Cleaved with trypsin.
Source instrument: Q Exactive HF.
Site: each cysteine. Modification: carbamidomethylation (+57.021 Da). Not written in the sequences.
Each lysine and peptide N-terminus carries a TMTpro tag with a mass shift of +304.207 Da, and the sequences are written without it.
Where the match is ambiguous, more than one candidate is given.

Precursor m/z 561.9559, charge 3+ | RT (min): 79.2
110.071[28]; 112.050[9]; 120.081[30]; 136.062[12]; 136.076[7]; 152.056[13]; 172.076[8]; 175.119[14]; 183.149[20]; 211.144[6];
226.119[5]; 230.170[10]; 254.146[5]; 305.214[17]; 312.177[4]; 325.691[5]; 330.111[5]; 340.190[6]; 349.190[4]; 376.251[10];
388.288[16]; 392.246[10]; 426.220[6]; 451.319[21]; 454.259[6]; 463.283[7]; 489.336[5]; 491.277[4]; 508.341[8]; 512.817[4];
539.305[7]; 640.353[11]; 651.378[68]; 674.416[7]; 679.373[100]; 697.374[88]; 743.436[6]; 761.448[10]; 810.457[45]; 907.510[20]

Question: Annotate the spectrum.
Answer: 175.12: y1 | 312.18: y2 | 426.22: y3 | 539.31: y4 | 640.35: y5 | 697.37: y6 | 349.19: y6²⁺ | 810.46: y7 | 907.51: y8 | 454.26: y8²⁺ | 392.25: b1 | 463.28: b2 | 679.37: b4-H3PO4 | 183.15: internal-PL-CO | 211.14: internal-PL | 110.07: immonium H | 120.08: immonium F | 305.21: cleaved tag

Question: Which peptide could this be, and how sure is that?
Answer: {"SAS(+79.97)FPLGTINHR": 0.99}

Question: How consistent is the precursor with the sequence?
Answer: theoretical_mz=561.9561; error=-0.4 ppm.

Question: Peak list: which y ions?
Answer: y1, y2, y3, y4, y5, y6, y7 and y8.